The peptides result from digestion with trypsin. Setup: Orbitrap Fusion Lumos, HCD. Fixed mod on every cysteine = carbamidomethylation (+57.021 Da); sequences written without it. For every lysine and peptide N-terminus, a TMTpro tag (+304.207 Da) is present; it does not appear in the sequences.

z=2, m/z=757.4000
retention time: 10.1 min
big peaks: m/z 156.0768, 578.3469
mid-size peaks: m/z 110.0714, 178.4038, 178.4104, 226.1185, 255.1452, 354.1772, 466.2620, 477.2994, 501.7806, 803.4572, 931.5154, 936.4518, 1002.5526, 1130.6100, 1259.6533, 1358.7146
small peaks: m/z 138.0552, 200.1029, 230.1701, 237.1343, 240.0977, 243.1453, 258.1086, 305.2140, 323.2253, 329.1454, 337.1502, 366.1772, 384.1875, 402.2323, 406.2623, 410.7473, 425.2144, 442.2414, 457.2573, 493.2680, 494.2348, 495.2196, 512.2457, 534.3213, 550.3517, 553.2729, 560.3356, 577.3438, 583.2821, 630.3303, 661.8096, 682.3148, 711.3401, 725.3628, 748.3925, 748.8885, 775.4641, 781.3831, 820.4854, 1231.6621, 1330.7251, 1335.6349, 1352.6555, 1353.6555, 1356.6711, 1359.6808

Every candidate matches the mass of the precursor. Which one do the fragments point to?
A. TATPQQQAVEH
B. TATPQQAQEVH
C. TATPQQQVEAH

Answer: B
The b and y ions that match come to 12 for A, 16 for B and 10 for C.

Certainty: firm
Assignments: 156.0768 y1, 255.1452 y2, 384.1875 y3, 512.2457 y4, 583.2821 y5, 711.3401 y6, 936.4518 y8, 406.2623 b1, 477.2994 b2, 578.3469 b3, 803.4572 b5, 931.5154 b6, 1002.5526 b7, 1130.6100 b8, 1259.6533 b9, 1358.7146 b10, 237.1343 y2-H2O, 366.1772 y3-H2O, 494.2348 y4-H2O, 495.2196 y4-NH3, 560.3356 b3-H2O, 550.3517 a3, 775.4641 a5, 1231.6621 a9, 1330.7251 a10, 748.3925 precursor-H2O 2+, 748.8885 precursor-NH3 2+, 200.1029 internal-QA, 226.1185 internal-PQ, 240.0977 internal-QE-H2O, 258.1086 internal-QE, 329.1454 internal-AQE, 354.1772 internal-PQQ, 425.2144 internal-PQQA, 553.2729 internal-PQQAQ, 682.3148 internal-PQQAQE, 110.0714 Imm-H, 305.2140 intact tag